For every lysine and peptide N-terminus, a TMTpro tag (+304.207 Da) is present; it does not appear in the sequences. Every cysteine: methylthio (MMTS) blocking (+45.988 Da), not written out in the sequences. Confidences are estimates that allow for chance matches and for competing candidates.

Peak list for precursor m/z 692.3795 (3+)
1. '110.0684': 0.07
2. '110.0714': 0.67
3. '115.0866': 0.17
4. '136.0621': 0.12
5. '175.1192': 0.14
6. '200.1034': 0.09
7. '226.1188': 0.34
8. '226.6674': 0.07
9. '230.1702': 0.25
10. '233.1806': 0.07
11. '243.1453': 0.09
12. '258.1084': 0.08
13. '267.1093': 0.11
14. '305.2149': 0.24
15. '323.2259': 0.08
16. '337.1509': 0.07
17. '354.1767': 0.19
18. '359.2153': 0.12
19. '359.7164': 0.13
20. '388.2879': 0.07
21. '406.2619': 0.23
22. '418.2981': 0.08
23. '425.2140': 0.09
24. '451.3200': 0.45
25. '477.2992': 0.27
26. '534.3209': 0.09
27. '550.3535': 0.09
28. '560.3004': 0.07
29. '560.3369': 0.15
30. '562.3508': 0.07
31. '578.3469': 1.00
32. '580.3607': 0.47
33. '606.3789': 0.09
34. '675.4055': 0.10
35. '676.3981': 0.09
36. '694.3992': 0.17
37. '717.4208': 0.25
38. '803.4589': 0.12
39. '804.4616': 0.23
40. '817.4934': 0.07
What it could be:
- TATPQQAQEVHEK (secure)
Formula: C77[13C]14H149N21[15N]4O29
Calculated mass: 2074.1304 Da
Mass error: -6.6 ppm
Matched intensity: 70%
Bonds covered: 8 of 12
Protein's organism: Homo sapiens
Measured neutral mass: 2074.117 Da
Stretches of unproven order: Q6-V10
Explained peaks:
- y1, 451.3200
- y2, 580.3607
- y3, 717.4208
- y3²⁺, 359.2153
- b1, 406.2619
- b2, 477.2992
- b3, 578.3469
- b4, 675.4055
- b5, 803.4589
- y2-H2O, 562.3508
- b3-H2O, 560.3369
- a3, 550.3535
- QA internal, 200.1034
- PQ internal, 226.1188
- QE internal, 258.1084
- HE internal, 267.1093
- PQQ internal, 354.1767
- PQQA internal, 425.2140
- immonium H, 110.0714
- intact tag, 305.2149

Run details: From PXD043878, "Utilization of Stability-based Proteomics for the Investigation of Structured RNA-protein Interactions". Sample origin: Homo sapiens. Experimental condition: strain: LNCaP; material: nuclear lysate. Digestion of the proteins employed trypsin. Spectra were acquired by HCD fragmentation; the instrument was Orbitrap Exploris 480.